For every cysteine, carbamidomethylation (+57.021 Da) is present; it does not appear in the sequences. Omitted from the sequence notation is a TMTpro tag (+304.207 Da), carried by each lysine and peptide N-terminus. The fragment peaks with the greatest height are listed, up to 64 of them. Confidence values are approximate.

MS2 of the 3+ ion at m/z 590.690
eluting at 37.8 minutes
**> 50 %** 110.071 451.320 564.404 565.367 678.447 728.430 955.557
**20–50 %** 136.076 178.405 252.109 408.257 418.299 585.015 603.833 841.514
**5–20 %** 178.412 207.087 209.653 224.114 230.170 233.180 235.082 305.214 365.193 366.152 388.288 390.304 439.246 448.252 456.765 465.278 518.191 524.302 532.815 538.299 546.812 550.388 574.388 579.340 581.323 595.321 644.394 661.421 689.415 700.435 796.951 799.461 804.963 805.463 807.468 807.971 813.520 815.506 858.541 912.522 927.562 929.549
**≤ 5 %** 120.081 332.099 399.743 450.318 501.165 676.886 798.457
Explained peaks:
  451.32 y1 +K
  564.40 y2 +I
  678.45 y3 +N
  815.51 y4 +H
  408.26 y4++
  929.55 y5 +N
  465.28 y5++
  676.89 y8++ +FYI
  418.30 b1 +I
  565.37 b2 +F
  728.43 b3 +Y
  841.51 b4 +I
  955.56 b5 +N
  546.81 b6++ +H
  603.83 b7++ +N
  661.42 y3-NH3
  399.74 y4-NH3++
  912.52 y5-NH3
  456.77 y5-NH3++
  538.30 b6-NH3++
  595.32 b7-NH3++
  390.30 a1
  700.44 a3
  813.52 a4
  927.56 a5
  585.02 precursor-NH3+++
  224.11 internal NH-CO
  252.11 internal NH
  365.19 internal INH
  366.15 internal NHN
  110.07 immonium H
  120.08 immonium F
  136.08 immonium Y
  305.21 intact tag
Match: IFYINHNIK
Estimated probability: 99%
PTMs: only the fixed ones
Theoretical neutral mass: 1769.0485 Da
Bonds covered: 8 of 8
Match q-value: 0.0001
Source protein: E3 ubiquitin-protein ligase NEDD4 (NEDD4, P46934)
Stretches of unproven order: none

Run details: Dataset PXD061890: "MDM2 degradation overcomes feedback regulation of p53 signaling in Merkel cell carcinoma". Sample from Homo sapiens. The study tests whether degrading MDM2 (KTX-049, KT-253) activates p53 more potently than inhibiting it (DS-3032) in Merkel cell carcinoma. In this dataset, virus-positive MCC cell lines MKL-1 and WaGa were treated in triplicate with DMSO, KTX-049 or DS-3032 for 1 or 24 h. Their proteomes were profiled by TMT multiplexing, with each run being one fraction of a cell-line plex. Proteolytic enzyme: trypsin. The instrument was Orbitrap Fusion Lumos, and the fragmentation method was HCD.